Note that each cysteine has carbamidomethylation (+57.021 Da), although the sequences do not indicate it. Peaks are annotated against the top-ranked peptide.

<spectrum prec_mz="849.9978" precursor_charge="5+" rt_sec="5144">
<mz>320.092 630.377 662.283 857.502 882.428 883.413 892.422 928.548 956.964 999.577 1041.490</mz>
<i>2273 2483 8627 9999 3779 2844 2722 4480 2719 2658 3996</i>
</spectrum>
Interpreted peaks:
662.283	b6+
1041.490	y9+
883.413	y17-NH3++
320.092	b3+
Leading candidate: DM(ox)GLTQPILGPDGFNDEKYVEGAGAANTNNVHYVSGYSTK - 0.60
Measured neutral mass: 4244.953 Da

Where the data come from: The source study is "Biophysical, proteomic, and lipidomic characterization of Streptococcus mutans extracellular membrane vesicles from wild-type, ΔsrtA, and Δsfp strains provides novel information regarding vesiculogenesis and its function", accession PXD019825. Sample species: Streptococcus mutans serotype C. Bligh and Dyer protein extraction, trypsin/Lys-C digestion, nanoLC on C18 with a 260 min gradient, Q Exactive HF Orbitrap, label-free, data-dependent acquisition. Sample conditions: material: cytoplasmic membrane; medium: Terleckyj defined medium; genotype: sfp deletion. Protease: trypsin. MS/MS acquired on Q Exactive HF.